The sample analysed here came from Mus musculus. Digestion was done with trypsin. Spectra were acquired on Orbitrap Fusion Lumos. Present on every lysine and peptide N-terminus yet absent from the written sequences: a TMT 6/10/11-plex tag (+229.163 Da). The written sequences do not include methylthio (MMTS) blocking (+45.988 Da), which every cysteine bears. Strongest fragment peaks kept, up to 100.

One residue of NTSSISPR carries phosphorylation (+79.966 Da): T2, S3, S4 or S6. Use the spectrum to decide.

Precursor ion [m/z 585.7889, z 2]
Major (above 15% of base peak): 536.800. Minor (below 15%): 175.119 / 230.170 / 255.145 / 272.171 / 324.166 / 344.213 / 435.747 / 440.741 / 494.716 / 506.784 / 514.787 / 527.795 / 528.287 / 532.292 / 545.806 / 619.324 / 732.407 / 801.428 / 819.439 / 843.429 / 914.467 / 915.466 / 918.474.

The evidence from b4 at 619.324 and b5 at 732.407 fits S6 and not S4. A fit to b3 at 532.292, b4 at 619.324 and b5 at 732.407 is obtained with S6 and not with S3. The ion evidence from b3 at 532.292, b4 at 619.324 and b5 at 732.407 matches a modified S6 and not a modification on T2. The site is S6, that is, NTSSIS(+79.97)PR.

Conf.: 99%
Assigned peaks:
- y1, 175.119
- cleaved tag, 230.170
- y2-NH3, 255.145
- y2, 272.171
- b1, 344.213
- b3, 532.292
- precursor-H3PO4++, 536.800
- b4, 619.324
- b5, 732.407
- b6-H3PO4, 801.428